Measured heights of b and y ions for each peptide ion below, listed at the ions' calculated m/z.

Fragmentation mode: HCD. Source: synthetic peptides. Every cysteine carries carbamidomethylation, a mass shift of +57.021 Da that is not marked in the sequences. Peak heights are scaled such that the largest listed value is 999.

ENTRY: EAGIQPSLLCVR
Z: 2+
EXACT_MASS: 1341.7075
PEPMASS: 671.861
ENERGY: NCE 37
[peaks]
844.471 999 "y7"
258.108 257 "b3"
972.530 230 "y8"
747.418 104 "y6"
547.302 95 "y4"
175.119 95 "y1"
434.218 79 "y3"
201.087 51 "b2"
371.193 43 "b4"
660.386 40 "y5"
274.187 35 "y2"
1142.635 31 "y10"
422.739 20 "y7(2+)"
1085.614 12 "y9"
499.251 7 "b5"

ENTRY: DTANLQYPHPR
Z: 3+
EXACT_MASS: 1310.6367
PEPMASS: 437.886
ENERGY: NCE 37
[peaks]
506.283 999 "y4"
272.172 504 "y2"
669.347 485 "y5"
175.119 432 "y1"
797.405 279 "y6"
409.231 133 "y3"
217.082 127 "b2"
253.645 75 "y4(2+)"
910.489 56 "y7"
205.119 49 "y3(2+)"
455.748 32 "y7(2+)"
335.177 31 "y5(2+)"

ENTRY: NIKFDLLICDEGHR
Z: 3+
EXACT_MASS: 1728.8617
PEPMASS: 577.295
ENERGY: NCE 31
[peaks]
773.299 999 "y6"
886.384 424 "y7"
731.409 406 "b6"
613.269 405 "y5"
844.493 366 "b7"
498.242 298 "y4"
387.153 230 "y6(2+)"
751.875 204 "y12(2+)"
369.199 173 "y3"
175.119 159 "y1"
443.695 149 "y7(2+)"
618.325 142 "b5"
808.417 108 "y13(2+)"
228.134 74 "b2"
687.827 71 "y11(2+)"
999.468 56 "y8"
307.138 23 "y5(2+)"
556.779 22 "y9(2+)"
503.298 19 "b4"

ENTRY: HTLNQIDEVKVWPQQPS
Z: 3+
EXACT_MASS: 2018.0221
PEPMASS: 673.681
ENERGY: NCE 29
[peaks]
203.103 999 "y2"
594.299 115 "b5"
639.346 109 "b11(2+)"
908.971 108 "b15(2+)"
1050.521 106 "b9"
732.386 102 "b12(2+)"
239.114 93 "b2"
556.273 79 "y5"
844.941 65 "b14(2+)"
822.410 59 "b7"
707.383 56 "b6"
951.453 48 "b8"
466.241 41 "b4"
297.653 35 "b5(2+)"
106.050 31 "y1"
713.372 30 "y12(2+)"
331.161 29 "y3"
1463.764 20 "b12"
485.261 19 "y8(2+)"
352.198 18 "b3"
742.352 17 "y6"
656.830 16 "y11(2+)"
1277.685 13 "b11"
1178.616 12 "b10"
780.912 11 "b13(2+)"
411.709 6 "b7(2+)"
476.230 6 "b8(2+)"
525.764 5 "b9(2+)"
233.624 4 "b4(2+)"

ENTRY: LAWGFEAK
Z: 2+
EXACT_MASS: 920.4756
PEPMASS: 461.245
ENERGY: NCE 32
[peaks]
737.362 999 "y6"
551.282 783 "y5"
808.399 500 "y7"
185.128 367 "b2"
218.150 351 "y2"
494.261 180 "y4"
347.193 148 "y3"
147.113 107 "y1"
369.184 35 "y6(2+)"
428.229 26 "b4"
371.208 8 "b3"

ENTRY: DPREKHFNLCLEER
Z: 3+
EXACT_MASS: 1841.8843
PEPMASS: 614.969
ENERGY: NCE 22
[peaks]
609.290 999 "y9(2+)"
304.162 372 "y2"
770.372 234 "b12(2+)"
175.119 156 "y1"
673.338 146 "y10(2+)"
706.319 125 "y5"
498.231 107 "b4"
626.326 104 "b5"
819.403 93 "y6"
455.730 79 "b7(2+)"
569.294 78 "b9(2+)"
933.446 67 "y7"
540.761 64 "y8(2+)"
546.288 60 "y4"

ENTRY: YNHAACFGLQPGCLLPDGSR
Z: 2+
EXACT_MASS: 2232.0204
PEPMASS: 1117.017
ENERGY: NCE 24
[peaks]
1071.525 999 "y10"
1162.510 656 "b10"
531.252 576 "y5"
978.464 391 "y18(2+)"
319.172 368 "y3"
1034.451 240 "b9"
1199.584 234 "y11"
1702.783 212 "b15"
1369.689 198 "y13"
486.210 194 "b4"
557.247 186 "b5"
415.172 185 "b3"
1747.825 177 "y16"
717.277 170 "b6"
1676.788 159 "y15"
864.346 135 "b7"
1516.758 125 "y14"
644.336 106 "y6"
1818.863 72 "y17"
1312.668 53 "y12"
974.472 53 "y9"
175.119 52 "y1"
921.367 52 "b8"
1589.699 48 "b14"
1914.863 45 "b17"
917.451 30 "y8"